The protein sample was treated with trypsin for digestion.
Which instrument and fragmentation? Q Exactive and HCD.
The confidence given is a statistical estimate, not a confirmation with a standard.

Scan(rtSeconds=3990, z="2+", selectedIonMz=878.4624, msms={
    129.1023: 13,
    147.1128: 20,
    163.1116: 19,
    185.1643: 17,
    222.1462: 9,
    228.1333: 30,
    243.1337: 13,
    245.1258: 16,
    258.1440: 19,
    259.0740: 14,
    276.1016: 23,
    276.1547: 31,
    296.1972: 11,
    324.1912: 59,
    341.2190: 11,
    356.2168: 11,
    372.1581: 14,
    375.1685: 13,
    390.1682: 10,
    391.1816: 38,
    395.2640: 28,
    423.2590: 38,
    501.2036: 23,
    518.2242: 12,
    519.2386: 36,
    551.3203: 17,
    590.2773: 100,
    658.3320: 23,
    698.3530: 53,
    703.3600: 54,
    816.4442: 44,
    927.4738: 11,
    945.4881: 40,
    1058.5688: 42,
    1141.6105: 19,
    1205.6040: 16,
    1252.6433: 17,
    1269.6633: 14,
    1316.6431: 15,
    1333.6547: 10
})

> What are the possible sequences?
[-17.0265]-QVLVQM[+15.9949]LELLAQDEK (very strong, 99%)

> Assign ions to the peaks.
[(147.1128, "y1 +K"), (276.1547, "y2 +E"), (391.1816, "y3 +D"), (519.2386, "y4 +Q"), (590.2773, "y5 +A"), (703.3600, "y6 +L"), (816.4442, "y7 +L"), (945.4881, "y8 +E"), (1058.5688, "y9 +L"), (1205.6040, "y10 +M[+15.9949]"), (1333.6547, "y11 +Q"), (324.1912, "b3 +[-17.0265]-QVL"), (423.2590, "b4 +V"), (551.3203, "b5 +Q"), (698.3530, "b6 +M[+15.9949]"), (129.1023, "y1-H2O"), (258.1440, "y2-H2O"), (927.4738, "y8-H2O"), (1141.6105, "y10-CH4SO"), (1269.6633, "y11-CH4SO"), (1316.6431, "y11-NH3"), (658.3320, "y11-H2O++"), (296.1972, "a3"), (395.2640, "a4"), (228.1333, "VQ internal"), (243.1337, "LE internal"), (276.1016, "QM[+15.9949] internal"), (341.2190, "LVQ internal"), (356.2168, "LEL internal"), (372.1581, "M[+15.9949]LE-H2O internal"), (375.1685, "VQM[+15.9949] internal"), (390.1682, "M[+15.9949]LE internal"), (518.2242, "QM[+15.9949]LE internal")]